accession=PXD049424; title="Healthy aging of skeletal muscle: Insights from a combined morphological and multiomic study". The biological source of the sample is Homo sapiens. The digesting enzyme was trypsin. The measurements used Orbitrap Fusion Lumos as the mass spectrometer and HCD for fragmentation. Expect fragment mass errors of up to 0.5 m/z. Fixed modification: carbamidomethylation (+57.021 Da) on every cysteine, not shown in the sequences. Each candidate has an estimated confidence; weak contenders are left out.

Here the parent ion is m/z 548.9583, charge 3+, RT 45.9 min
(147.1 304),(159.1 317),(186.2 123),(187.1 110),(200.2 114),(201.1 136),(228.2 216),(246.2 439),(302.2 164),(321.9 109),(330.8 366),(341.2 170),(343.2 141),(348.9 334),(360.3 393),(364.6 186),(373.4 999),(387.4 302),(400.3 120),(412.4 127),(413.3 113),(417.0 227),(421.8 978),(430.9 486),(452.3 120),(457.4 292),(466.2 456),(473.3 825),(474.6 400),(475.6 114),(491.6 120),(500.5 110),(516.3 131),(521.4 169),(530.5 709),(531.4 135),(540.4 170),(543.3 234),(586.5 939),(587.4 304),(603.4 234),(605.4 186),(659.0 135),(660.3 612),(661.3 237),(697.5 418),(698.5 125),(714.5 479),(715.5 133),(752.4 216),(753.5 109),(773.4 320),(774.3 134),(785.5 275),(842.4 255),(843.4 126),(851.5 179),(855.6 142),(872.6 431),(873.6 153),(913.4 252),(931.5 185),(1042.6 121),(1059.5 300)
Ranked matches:
1. (+27.99)-NWHHGLSAQILNVK	medium, 80%
Observed mass: 1643.853 Da
Marked peaks:
(147.1 304) [y1],(159.1 317) [immonium W],(186.2 123) [?],(187.1 110) [?],(200.2 114) [?],(201.1 136) [?],(228.2 216) [y2-H2O],(246.2 439) [y2],(302.2 164) [b4²⁺],(321.9 109) [?],(330.8 366) [b5²⁺],(341.2 170) [?],(343.2 141) [?],(348.9 334) [?],(360.3 393) [y3],(364.6 186) [?],(373.4 999) [?],(387.4 302) [b6²⁺],(400.3 120) [?],(412.4 127) [?],(413.3 113) [?],(417.0 227) [?],(421.8 978) [b7-H2O²⁺],(430.9 486) [b7²⁺],(452.3 120) [?],(457.4 292) [b8-H2O²⁺],(466.2 456) [b3 or b8²⁺],(473.3 825) [y4],(474.6 400) [?],(475.6 114) [?],(491.6 120) [?],(500.5 110) [?],(516.3 131) [?],(521.4 169) [b9-H2O²⁺],(530.5 709) [b9²⁺],(531.4 135) [?],(540.4 170) [?],(543.3 234) [prec-H2O³⁺],(586.5 939) [y5],(587.4 304) [y5 M+1],(603.4 234) [b4],(605.4 186) [?],(659.0 135) [y12²⁺],(660.3 612) [b5],(661.3 237) [b5 M+1],(697.5 418) [y6-NH3],(698.5 125) [y6-NH3 M+1],(714.5 479) [y6],(715.5 133) [y6 M+1],(752.4 216) [y13²⁺],(753.5 109) [?],(773.4 320) [b6],(774.3 134) [b6 M+1],(785.5 275) [y7],(842.4 255) [b7-H2O],(843.4 126) [b7-H2O M+1],(851.5 179) [?],(855.6 142) [?],(872.6 431) [y8],(873.6 153) [y8 M+1],(913.4 252) [b8-H2O],(931.5 185) [b8],(1042.6 121) [y10],(1059.5 300) [b9]